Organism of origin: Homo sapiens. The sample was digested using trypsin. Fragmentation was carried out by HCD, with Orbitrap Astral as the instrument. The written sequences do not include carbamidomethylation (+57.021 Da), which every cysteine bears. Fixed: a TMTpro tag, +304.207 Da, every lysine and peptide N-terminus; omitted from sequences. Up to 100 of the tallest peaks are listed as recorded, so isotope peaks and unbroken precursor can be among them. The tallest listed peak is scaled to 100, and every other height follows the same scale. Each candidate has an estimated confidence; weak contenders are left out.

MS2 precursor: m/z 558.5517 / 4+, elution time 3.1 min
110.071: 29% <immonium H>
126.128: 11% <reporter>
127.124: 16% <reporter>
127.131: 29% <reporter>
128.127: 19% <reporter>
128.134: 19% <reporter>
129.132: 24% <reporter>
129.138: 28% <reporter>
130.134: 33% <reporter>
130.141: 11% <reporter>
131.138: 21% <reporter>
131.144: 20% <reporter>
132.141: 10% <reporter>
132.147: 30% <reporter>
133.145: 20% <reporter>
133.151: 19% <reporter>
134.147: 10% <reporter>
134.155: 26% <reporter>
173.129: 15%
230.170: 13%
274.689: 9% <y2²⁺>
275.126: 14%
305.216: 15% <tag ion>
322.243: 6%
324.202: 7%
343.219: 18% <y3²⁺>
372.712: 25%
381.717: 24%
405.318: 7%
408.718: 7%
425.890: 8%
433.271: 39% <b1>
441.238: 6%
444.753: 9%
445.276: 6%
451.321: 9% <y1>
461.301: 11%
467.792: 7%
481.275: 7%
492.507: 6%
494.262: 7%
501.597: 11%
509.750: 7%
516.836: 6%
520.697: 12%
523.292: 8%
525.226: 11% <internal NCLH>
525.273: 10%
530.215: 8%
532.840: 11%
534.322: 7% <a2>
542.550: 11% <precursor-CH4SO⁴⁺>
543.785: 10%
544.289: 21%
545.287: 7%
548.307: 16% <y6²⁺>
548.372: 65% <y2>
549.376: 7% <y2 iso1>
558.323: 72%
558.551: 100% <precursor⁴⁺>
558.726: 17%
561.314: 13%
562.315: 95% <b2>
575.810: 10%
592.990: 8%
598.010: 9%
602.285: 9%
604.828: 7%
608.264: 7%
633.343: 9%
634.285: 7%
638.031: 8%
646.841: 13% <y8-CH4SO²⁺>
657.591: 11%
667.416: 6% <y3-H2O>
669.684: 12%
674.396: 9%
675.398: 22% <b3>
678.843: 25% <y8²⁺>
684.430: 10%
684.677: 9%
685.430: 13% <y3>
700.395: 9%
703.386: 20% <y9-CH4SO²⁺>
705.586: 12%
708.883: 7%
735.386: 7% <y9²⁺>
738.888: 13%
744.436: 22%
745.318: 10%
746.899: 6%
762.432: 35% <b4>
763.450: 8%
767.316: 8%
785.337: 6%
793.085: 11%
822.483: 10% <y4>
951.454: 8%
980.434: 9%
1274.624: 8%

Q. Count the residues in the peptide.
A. The peptide is 13 residues long.

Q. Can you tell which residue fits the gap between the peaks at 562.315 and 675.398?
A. A difference of 113.083 is observed; it matches leucine or isoleucine (L/I), residue mass 113.084.

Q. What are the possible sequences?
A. QEISIM[Oxidation]NCLHHPK
Match confidence: secure, 99%